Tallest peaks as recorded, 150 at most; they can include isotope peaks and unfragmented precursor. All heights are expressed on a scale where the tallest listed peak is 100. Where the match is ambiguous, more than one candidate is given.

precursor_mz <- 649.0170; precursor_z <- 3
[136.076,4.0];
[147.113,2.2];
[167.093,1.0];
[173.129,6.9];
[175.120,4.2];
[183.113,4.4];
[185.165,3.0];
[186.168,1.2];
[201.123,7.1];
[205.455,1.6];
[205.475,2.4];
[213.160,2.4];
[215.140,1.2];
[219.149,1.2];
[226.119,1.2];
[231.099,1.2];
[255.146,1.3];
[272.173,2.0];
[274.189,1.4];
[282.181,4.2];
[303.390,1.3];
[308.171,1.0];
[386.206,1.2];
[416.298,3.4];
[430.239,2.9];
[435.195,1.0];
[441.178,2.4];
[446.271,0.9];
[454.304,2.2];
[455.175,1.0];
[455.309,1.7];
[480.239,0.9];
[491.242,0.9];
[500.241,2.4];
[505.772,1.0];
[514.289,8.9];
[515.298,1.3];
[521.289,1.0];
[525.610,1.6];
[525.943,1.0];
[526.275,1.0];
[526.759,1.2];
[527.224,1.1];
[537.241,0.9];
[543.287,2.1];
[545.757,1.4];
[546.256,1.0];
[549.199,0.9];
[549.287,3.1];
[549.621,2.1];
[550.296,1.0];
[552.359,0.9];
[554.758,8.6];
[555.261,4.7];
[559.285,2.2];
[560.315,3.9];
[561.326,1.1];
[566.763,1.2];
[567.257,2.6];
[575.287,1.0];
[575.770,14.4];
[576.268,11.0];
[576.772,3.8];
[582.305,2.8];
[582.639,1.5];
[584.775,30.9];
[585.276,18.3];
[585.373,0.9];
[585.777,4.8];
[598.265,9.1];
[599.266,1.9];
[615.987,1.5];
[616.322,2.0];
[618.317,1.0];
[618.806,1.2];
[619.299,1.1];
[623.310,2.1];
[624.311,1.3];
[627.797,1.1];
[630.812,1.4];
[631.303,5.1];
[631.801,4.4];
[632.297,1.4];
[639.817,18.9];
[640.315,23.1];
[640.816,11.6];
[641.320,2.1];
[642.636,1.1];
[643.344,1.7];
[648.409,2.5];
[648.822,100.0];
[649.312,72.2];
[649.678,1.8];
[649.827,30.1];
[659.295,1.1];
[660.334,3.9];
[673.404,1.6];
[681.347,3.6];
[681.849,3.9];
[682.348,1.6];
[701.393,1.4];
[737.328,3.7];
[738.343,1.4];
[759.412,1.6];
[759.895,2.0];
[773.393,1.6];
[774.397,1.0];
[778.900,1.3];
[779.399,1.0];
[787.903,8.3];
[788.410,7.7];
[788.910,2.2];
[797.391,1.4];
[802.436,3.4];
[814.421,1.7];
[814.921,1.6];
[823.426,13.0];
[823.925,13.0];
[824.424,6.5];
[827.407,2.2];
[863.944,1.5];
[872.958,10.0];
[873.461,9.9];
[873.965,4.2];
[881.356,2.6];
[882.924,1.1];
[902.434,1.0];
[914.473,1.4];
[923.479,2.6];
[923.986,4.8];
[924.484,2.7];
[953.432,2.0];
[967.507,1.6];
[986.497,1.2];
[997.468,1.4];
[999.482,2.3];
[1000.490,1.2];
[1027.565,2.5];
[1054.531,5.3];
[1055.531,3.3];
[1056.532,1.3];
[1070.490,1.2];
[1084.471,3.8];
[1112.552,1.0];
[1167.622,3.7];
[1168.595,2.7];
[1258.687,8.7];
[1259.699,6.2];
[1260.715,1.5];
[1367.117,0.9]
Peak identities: y(1) at 175.12 | y(2) at 272.17 | y(4) at 430.24 | y(5) at 559.29 | y(6) at 660.33 | y(7) at 797.39 | y(9) at 967.51 | y(10) at 1054.53 | y(11) at 1167.62 | y(12)(2+) at 681.35 | y(15)(2+) at 787.90 | y(16)(2+) at 823.43 | y(16)(3+) at 549.29 | y(17)(2+) at 872.96 | y(17)(3+) at 582.31 | y(18)(2+) at 923.48 | y(18)(3+) at 615.99 | b(2) at 201.12 | b(13)(2+) at 643.34 | y(2)-17 at 255.15 | y(15)-18(2+) at 778.90 | y(16)-18(2+) at 814.42 | y(17)-18(2+) at 863.94 | y(18)-18(2+) at 914.47 | b(2)-18 at 183.11 | b(3)-18 at 282.18 | a(2) at 173.13 | int. GLH at 308.17 | y(16)(3+) M+1 at 549.62 | y(17)(3+) M+1 at 582.64 | y(18)(3+) M+1 at 616.32 | y(12)(2+) M+1 at 681.85 | y(12)(2+) M+2 at 682.35 | y(15)-18(2+) M+1 at 779.40 | y(15)(2+) M+1 at 788.41 | y(15)(2+) M+2 at 788.91 | y(16)-18(2+) M+1 at 814.92 | y(16)(2+) M+1 at 823.93 | y(16)(2+) M+2 at 824.42 | y(17)(2+) M+1 at 873.46 | y(17)(2+) M+2 at 873.97 | y(18)(2+) M+1 at 923.99 | y(18)(2+) M+2 at 924.48 | y(10) M+1 at 1055.53 | y(10) M+2 at 1056.53
Interpretation: VTVAGGVH(cam)ISGLHTESAPR
Estimated confidence: 0.90
Close rivals: none found
Modified residues: carbamidomethylation on H8
Calculated mass: 1944.0177 Da
Precursor error: +5.9 ppm
Explained intensity: 25%
Cleavages seen: 14 of 18
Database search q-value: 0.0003
From protein: Fatty acid synthase (FASN, P49327)
Species: Homo sapiens

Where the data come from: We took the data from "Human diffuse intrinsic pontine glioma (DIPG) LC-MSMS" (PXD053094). The sample was obtained from Homo sapiens. The sample: material: anti-Flag immunoprecipitate from whole-cell lysate; extract: Flag affinity pull-down, SDS-PAGE gel bands. Protease for the digest: trypsin. MS2 spectra: HCD, acquired on Q Exactive HF.